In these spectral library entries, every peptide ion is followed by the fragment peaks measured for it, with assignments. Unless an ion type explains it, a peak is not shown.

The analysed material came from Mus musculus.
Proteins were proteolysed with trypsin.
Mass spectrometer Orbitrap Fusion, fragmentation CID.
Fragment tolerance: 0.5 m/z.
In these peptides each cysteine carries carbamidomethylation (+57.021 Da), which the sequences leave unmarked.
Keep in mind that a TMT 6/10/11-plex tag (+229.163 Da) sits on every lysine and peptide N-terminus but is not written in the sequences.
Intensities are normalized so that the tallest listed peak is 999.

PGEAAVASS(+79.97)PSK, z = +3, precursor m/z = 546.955
280.7 287 y3^2
315.1 88 y4-H3PO4^2
376.2 84 y1
407.8 295 y5^2
413.4 187 b7^2
443.5 263 y6^2
463.4 57 y2
492.9 60 y7^2
514.5 999 precursor-H3PO4^3
541.3 207 precursor-H2O^3
560.4 137 y3
655.2 60 b5
754.3 166 b6
755.5 89 b6 13C
825.5 139 b7
912.5 45 b8
981.4 73 b9-H3PO4
Probability: 98%